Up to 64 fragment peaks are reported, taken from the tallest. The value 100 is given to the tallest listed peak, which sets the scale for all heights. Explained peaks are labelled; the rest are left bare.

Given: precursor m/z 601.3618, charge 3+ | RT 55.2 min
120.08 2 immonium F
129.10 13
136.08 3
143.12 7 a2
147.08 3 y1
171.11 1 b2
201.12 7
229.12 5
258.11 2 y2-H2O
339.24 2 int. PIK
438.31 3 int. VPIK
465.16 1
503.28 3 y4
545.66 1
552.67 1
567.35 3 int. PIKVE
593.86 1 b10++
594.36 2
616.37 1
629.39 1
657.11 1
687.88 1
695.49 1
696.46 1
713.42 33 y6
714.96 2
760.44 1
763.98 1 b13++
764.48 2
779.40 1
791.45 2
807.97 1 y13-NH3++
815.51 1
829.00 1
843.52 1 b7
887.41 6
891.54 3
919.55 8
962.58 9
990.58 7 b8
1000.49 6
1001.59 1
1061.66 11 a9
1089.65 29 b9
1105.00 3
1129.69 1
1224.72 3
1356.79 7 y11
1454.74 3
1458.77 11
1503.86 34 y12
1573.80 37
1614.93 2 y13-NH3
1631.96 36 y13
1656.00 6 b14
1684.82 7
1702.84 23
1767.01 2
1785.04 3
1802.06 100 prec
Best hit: GIKFIRQFVPIKVEQ (secure, 99%)
Modifications: none | Monoisotopic mass: 1801.0614 Da | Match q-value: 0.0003 | Source protein: Thioredoxin reductase 1, cytoplasmic (TXNRD1, O62768) | Position in protein: 244-258 | Precursor neutral mass: 1801.064 Da | Order not fixed by the main ion series: G1-I2, I5-Q7, K12-V13

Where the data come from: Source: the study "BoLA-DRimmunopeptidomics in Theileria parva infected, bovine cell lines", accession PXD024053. organism=Bos taurus. Which protease was used? None; the peptides were measured undigested.